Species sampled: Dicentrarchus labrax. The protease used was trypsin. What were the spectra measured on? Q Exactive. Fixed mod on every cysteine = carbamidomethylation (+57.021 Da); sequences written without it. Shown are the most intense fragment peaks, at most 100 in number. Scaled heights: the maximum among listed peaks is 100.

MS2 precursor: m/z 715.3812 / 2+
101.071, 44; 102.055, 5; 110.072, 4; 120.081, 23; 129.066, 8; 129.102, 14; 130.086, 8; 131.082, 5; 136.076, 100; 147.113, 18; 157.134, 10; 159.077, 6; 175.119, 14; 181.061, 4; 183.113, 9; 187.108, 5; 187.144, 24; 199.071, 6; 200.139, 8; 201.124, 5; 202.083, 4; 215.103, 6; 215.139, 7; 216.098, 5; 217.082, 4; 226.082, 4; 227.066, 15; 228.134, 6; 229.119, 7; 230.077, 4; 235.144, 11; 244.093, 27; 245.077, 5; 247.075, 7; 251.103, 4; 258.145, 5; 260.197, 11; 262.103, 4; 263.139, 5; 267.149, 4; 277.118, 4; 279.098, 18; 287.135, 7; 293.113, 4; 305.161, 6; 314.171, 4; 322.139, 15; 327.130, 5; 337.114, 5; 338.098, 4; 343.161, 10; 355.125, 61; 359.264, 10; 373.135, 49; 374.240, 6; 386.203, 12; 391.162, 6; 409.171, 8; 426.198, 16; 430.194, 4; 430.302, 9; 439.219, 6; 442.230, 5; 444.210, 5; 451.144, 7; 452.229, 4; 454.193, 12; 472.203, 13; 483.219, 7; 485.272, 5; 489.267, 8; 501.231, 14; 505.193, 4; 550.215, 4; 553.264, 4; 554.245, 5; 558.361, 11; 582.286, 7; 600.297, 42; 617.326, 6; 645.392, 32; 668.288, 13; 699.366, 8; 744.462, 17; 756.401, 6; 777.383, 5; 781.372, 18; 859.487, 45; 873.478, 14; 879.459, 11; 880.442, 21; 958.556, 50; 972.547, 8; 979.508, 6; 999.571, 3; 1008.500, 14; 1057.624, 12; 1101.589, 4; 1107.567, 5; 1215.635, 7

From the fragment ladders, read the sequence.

Precursor record: m/z 715.3812 | charge 2+ | neutral mass 1428.748 Da.

We read the y series from the C-terminus, starting from water plus a proton (19.018):
y1 147.113: +128.095 = K
y2 260.197: +113.084 = L/I
y3 359.264: +99.067 = V
y4 430.302: +71.038 = A
y(n) 558.361: +128.059 = a gap that may be Q, or A + G (this step gives no order)
y(n) 645.392: +87.031 = S
y(n) 744.462: +99.070 = V
y(n) 859.487: +115.025 = D
y(n) 958.556: +99.069 = V
y(n) 1057.624: +99.068 = V
What is left from the last y ion to MH+: 372.13 = an open gap

b series, reading in from the N-terminus, initial value a proton (1.007):
b2 245.077: +244.070 = a gap that may be D + E, or M(+15.99) + P (this step gives no order)
b3 373.135: +128.058 = Q
b4 472.203: +99.068 = V

What the steps support is (244.070 Da)QVVDVS(128.059 Da)AVLK; they leave the rest open. Read L as L or I.

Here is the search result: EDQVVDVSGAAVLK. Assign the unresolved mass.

ED accounts for the 244.070 gap (calc. 244.070).
GA accounts for the 128.059 gap (calc. 128.059).
Peptide mass: 1428.746 Da (calculated).

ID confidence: 99%
Fragment matches: 101.071 is Q immonium | 102.055 is a(1) | 129.102 is y(1)-H2O | 130.086 is y(1)-NH3 | 147.113 is y(1) | 216.098 is internal SGA | 217.082 is a(2) | 227.066 is b(2)-H2O | 245.077 is b(2) | 260.197 is y(2) | 287.135 is internal SGAA | 314.171 is internal VVD | 343.161 is internal DQV | 355.125 is b(3)-H2O | 359.264 is y(3) | 373.135 is b(3) | 430.302 is y(4) | 442.230 is internal DQVV | 444.210 is a(4) | 454.193 is b(4)-H2O | 472.203 is b(4) | 553.264 is b(5)-H2O | 554.245 is b(5)-NH3 | 558.361 is y(6) | 645.392 is y(7) | 668.288 is b(6)-H2O | 744.462 is y(8) | 859.487 is y(9) | 958.556 is y(10) | 1057.624 is y(11)